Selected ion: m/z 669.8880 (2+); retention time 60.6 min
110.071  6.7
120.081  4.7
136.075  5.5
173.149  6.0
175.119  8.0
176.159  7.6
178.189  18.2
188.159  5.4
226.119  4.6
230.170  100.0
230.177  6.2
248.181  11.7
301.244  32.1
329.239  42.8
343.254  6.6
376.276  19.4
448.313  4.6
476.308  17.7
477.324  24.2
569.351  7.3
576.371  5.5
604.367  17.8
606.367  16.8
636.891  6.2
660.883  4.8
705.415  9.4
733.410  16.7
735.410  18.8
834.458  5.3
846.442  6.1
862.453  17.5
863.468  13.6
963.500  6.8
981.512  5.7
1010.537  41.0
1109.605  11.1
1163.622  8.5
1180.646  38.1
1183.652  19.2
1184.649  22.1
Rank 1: (tmt)-VFQEETK(tmt)
Certainty: 99%
Molecular formula: C55[13C]8H101N11[15N]2O18
Monoisotopic mass: 1337.7597 Da
Precursor mass error: +1.3 ppm
Intensity explained: 67%
Bond coverage: 6 of 6
Protein match: A-kinase anchor protein 12 (AKAP12, Q02952)
Residues: 1228-1234
Organism: Homo sapiens
Observed mass: 1337.761 Da
Order taken from the database: none
Marked peaks:
110.071  6.7 <?>
120.081  4.7 <immonium F>
136.075  5.5 <?>
173.149  6.0 <?>
175.119  8.0 <?>
176.159  7.6 <?>
178.189  18.2 <?>
188.159  5.4 <?>
226.119  4.6 <?>
230.170  100.0 <whole tag>
230.177  6.2 <?>
248.181  11.7 <?>
301.244  32.1 <a1>
329.239  42.8 <b1>
343.254  6.6 <?>
376.276  19.4 <y1>
448.313  4.6 <a2>
476.308  17.7 <b2>
477.324  24.2 <y2>
569.351  7.3 <?>
576.371  5.5 <a3>
604.367  17.8 <b3>
606.367  16.8 <y3>
636.891  6.2 <?>
660.883  4.8 <p-H2O++>
705.415  9.4 <a4>
733.410  16.7 <b4>
735.410  18.8 <y4>
834.458  5.3 <a5>
846.442  6.1 <y5-NH3>
862.453  17.5 <b5>
863.468  13.6 <y5>
963.500  6.8 <b6>
981.512  5.7 <?>
1010.537  41.0 <y6>
1109.605  11.1 <?>
1163.622  8.5 <?>
1180.646  38.1 <?>
1183.652  19.2 <?>
1184.649  22.1 <?>

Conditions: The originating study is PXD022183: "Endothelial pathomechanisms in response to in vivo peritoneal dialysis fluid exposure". Organism(s): Homo sapiens. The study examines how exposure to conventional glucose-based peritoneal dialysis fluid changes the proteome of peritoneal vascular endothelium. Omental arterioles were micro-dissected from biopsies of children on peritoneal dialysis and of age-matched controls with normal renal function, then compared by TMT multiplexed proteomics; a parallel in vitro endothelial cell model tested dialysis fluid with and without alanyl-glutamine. Digestion was done with trypsin. Instrument: Q Exactive; fragmentation: HCD.